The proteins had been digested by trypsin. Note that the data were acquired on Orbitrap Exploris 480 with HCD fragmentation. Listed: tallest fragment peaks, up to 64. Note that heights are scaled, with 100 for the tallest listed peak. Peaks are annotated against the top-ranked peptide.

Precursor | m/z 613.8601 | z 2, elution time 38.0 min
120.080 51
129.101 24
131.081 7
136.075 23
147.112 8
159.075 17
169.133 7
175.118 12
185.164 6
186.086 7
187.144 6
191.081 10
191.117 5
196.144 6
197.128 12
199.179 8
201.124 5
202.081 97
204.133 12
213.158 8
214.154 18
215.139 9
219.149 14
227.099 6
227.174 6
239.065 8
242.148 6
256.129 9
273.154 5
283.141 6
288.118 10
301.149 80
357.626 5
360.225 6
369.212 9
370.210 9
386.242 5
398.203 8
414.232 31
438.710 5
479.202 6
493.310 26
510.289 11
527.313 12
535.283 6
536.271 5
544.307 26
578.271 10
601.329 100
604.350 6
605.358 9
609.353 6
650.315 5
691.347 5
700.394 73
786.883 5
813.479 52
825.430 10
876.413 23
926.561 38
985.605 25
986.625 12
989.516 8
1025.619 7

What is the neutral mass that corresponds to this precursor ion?
From (m/z − 1.00728) × 2 we get 1225.706 Da.

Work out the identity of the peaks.
- y1 +K, 147.112
- y2 +G, 204.133
- y4 +GV, 360.225
- y6 +PS, 544.307
- y7 +G, 601.329
- y8 +V, 700.394
- y9 +L, 813.479
- y10 +L, 926.561
- y11 +V, 1025.619
- b2 +SN, 202.081
- b3 +V, 301.149
- b4 +L, 414.232
- b5 +L, 527.313
- y1-H2O, 129.101
- b3-H2O, 283.141
- b5-NH3, 510.289
- b6-NH3, 609.353
- a3, 273.154
- int(VL-CO), 185.164
- int(LL-CO), 199.179
- int(VL), 213.158
- int(LL), 227.174
- int(PSGVG), 398.203

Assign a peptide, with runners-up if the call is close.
{"SNVLLVGPSGVGK": "99%"}

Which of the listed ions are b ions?
b2, b3, b4 and b5.